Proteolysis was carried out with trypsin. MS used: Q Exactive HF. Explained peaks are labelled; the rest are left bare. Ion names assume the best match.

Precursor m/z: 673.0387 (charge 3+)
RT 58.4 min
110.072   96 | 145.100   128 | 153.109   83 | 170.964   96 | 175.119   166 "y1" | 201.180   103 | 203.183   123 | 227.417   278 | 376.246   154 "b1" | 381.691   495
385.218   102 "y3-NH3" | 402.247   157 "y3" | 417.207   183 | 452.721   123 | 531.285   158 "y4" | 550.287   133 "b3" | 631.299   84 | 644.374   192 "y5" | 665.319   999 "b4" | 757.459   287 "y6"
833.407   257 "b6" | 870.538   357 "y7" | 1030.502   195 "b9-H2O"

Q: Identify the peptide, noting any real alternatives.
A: [+304.2054]-ACADPAAGSVILLENLR
Reliability: 99%
Could also be: nothing close

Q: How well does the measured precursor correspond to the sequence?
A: The theoretical value, m/z 673.0400, yields a relative error of -1.9 ppm.

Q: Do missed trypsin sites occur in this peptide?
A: No, none.

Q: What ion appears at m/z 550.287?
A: The peak at m/z 550.287 is b3: the first 3 residues (ACA), charge 1+.

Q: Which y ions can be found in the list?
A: y1, y3, y4, y5, y6 and y7.